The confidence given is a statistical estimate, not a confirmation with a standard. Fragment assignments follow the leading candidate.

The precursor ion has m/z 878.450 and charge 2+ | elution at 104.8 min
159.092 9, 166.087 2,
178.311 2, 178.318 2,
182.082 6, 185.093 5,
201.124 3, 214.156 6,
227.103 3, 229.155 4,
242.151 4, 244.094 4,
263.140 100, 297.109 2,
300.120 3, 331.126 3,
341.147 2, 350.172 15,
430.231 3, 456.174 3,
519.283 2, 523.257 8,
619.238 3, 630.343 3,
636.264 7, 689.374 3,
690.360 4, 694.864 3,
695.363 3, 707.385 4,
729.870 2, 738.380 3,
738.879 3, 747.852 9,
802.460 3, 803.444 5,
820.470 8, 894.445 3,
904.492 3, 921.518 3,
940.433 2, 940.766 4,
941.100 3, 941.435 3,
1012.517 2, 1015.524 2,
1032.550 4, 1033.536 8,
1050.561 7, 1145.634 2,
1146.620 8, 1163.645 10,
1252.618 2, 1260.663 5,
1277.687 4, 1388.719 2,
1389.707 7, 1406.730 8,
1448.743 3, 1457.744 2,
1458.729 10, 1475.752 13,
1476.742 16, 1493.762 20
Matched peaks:
y1+ +F	166.087
y2+ +P	263.140
y3+ +S	350.172
b2+ +QI	242.151
b6+	707.385
b7+ +I	820.470
b8+ +T	921.518
b9+ +E	1050.561
b10+ +L	1163.645
b11+ +N	1277.687
b12+ +E	1406.730
b13+ +S	1493.762
b6-H2O+	689.374
b6-NH3+	690.360
b7-H2O+	802.460
b7-NH3+	803.444
b8-NH3+	904.492
b9-H2O+	1032.550
b9-NH3+	1033.536
b10-H2O+	1145.634
b10-NH3+	1146.620
b11-NH3+	1260.663
b11-H2O++	630.343
b12-H2O+	1388.719
b12-NH3+	1389.707
b12-H2O++	694.864
b12-NH3++	695.363
b13-H2O+	1475.752
b13-NH3+	1476.742
b13-H2O++	738.380
b13-NH3++	738.879
a2+	214.156
internal SP	185.093
internal NE	244.094
internal NES	331.126
Peptide candidates:
- QILNTHITELNESPF [near certain]
Modified residues: none | Monoisotopic mass: 1754.8839 Da | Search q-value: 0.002 | Protein match: Leucine-rich repeat-containing protein 15 (LRRC15, Q8TF66) | Protein positions: 59-73 | Order taken from the database: Q1-I2, L3-H6

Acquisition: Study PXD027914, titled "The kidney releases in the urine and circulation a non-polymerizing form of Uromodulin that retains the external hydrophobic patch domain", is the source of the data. Sample: Homo sapiens. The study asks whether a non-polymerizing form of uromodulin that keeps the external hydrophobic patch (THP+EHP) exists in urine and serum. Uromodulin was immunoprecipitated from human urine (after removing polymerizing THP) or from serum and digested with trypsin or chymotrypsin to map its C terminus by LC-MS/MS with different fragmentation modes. Experimental condition: method: Orbitrap Fusion Lumos, chymotrypsin digest, EThcD. Protease used: chymotrypsin. Fragmentation mode: HCD.